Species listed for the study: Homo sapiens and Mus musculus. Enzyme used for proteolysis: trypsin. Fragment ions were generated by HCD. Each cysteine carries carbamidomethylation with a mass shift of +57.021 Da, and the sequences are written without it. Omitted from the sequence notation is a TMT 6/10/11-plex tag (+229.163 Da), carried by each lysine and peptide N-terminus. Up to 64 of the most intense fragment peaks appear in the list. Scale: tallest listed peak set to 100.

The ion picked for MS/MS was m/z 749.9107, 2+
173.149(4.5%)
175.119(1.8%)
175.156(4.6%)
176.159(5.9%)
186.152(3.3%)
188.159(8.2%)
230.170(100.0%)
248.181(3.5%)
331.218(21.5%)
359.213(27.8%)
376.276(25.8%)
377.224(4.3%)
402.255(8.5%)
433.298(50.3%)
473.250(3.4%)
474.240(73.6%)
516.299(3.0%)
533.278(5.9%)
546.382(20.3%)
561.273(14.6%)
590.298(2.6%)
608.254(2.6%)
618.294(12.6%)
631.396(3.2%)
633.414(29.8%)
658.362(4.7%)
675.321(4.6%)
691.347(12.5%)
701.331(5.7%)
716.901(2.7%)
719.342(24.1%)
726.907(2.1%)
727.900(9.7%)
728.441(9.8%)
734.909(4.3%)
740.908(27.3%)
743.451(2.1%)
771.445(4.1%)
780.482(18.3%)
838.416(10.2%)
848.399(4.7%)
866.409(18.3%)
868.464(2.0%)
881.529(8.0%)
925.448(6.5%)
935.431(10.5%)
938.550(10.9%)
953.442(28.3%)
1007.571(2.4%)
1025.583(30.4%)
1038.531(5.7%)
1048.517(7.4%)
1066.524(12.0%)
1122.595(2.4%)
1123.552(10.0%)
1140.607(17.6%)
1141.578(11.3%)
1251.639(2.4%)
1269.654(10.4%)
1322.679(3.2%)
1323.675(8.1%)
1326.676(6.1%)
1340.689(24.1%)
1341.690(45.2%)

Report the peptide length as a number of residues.
10 amino acid residues.

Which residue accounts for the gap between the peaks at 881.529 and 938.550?
The residue mass of glycine (G) is 57.021, which matches the gap of 57.021.

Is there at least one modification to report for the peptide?
None.

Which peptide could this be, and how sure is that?
EDSGTFSLGK - 0.99

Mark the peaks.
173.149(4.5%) ?
175.119(1.8%) ?
175.156(4.6%) ?
176.159(5.9%) ?
186.152(3.3%) ?
188.159(8.2%) ?
230.170(100.0%) cleaved tag
248.181(3.5%) ?
331.218(21.5%) a1
359.213(27.8%) b1
376.276(25.8%) y1
377.224(4.3%) ?
402.255(8.5%) ?
433.298(50.3%) y2
473.250(3.4%) ?
474.240(73.6%) b2
516.299(3.0%) ?
533.278(5.9%) a3
546.382(20.3%) y3
561.273(14.6%) b3
590.298(2.6%) a4
608.254(2.6%) ?
618.294(12.6%) b4
631.396(3.2%) ?
633.414(29.8%) y4
658.362(4.7%) ?
675.321(4.6%) ?
691.347(12.5%) a5
701.331(5.7%) b5-H2O
716.901(2.7%) ?
719.342(24.1%) b5
726.907(2.1%) ?
727.900(9.7%) ?
728.441(9.8%) ?
734.909(4.3%) ?
740.908(27.3%) precursor-H2O^2
743.451(2.1%) ?
771.445(4.1%) ?
780.482(18.3%) y5
838.416(10.2%) a6
848.399(4.7%) b6-H2O
866.409(18.3%) b6
868.464(2.0%) ?
881.529(8.0%) y6
925.448(6.5%) a7
935.431(10.5%) b7-H2O
938.550(10.9%) y7
953.442(28.3%) b7
1007.571(2.4%) y8-H2O
1025.583(30.4%) y8
1038.531(5.7%) a8
1048.517(7.4%) b8-H2O
1066.524(12.0%) b8
1122.595(2.4%) y9-H2O
1123.552(10.0%) b9
1140.607(17.6%) y9
1141.578(11.3%) ?
1251.639(2.4%) ?
1269.654(10.4%) ?
1322.679(3.2%) ?
1323.675(8.1%) ?
1326.676(6.1%) ?
1340.689(24.1%) ?
1341.690(45.2%) ?